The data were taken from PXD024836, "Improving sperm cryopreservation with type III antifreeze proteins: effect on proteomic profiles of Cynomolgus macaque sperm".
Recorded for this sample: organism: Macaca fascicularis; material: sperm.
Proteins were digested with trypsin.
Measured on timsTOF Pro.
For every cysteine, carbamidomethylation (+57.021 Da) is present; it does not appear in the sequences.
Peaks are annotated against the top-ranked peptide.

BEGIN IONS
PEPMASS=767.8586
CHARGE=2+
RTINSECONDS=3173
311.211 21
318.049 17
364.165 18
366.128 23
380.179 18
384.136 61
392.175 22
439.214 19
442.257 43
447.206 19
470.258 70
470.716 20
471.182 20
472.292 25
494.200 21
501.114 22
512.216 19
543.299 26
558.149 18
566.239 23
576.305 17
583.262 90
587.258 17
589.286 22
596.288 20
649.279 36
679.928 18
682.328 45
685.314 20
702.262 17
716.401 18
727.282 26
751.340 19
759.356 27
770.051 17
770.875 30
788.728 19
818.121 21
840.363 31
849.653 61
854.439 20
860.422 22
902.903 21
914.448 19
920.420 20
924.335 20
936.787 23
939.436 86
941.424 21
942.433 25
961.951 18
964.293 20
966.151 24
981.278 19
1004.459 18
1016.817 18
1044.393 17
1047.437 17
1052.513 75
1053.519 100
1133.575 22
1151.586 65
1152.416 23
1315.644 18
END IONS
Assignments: 384.136 y3, 596.288 y5, 840.363 y7, 470.258 b5, 939.436 b9, 1052.513 b10, 1151.586 b11, 366.128 y3-18, 1133.575 b11-18, 759.356 p-17(2+)
Top candidate: VLGAEPQDEIVYDS
Probability: 0.90
Elemental formula: C67H103N15O26; Precursor error: -11.2 ppm; Matched intensity: 26%; Cleavages seen: 5 of 13; Precursor neutral mass: 1533.703 Da; Order not shown by the fragments: V1-E5, P6-Q7, D8-E9, Y12-S14